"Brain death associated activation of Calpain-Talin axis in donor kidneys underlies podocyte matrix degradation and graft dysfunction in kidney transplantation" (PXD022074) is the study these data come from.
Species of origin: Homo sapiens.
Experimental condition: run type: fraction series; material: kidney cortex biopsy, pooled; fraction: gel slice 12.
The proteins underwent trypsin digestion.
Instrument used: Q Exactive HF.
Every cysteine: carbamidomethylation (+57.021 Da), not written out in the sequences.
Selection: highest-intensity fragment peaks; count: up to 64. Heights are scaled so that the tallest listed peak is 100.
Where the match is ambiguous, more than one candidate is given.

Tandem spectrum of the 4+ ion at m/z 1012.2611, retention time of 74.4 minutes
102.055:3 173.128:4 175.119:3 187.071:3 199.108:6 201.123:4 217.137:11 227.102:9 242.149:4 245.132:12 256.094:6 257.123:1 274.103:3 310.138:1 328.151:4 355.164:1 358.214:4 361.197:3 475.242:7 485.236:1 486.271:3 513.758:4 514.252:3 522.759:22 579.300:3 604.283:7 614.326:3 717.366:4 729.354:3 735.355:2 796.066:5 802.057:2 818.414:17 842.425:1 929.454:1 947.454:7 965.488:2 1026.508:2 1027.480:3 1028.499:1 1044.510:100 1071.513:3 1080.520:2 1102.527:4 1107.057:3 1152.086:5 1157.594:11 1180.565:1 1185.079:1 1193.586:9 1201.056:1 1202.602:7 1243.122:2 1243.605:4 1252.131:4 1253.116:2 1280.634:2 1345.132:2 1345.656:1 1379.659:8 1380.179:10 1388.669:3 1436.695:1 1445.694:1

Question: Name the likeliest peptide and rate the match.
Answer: MLLQQDLSSYKFPHLQNCVTVGESLLPETLENWR
Confidence in the match: very high

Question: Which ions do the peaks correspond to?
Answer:
ion	m/z
y_8	1044.510
y_8(2+)	522.759
y_6	818.414
b_2	245.132
a_2	217.137
y_9	1157.594
int. PE	227.102
b_20-18(2+)	1193.586
b_24-18(2+)	1379.659
b_20(2+)	1202.602
y_4	604.283
y_7	947.454
y_3	475.242
int. GES-18	256.094
int. PE-28	199.108
b_21(2+)	1252.131
b_21-17(2+)	1243.605
y_8-18(2+)	513.758
int. PET	328.151
b_18(2+)	1102.527
int. LS-28	173.128
y_5	717.366
int. LQ	242.149
int. LS	201.123
b_3	358.214
y_2	361.197
int. GES	274.103
y_1	175.119
y_8-17	1027.480
b_24(2+)	1388.669
y_9(2+)	579.300
b_4	486.271
int. GE	187.071
b_6	729.354
b_5	614.326
imm E	102.055
y_8-17(2+)	514.252
b_20(3+)	802.057
b_22(2+)	1280.634
b_18(3+)	735.355
b_21-18(2+)	1243.122
b_16(2+)	965.488
y_8-18	1026.508
int. PET-18	310.138
b_25-17(2+)	1436.695
int. LQQD	485.236
y_7-18	929.454
int. QQ	257.123

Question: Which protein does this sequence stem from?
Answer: Acyl-coenzyme A synthetase ACSM2A, mitochondrial (ACSM2A, Q08AH3), residues 317 to 350.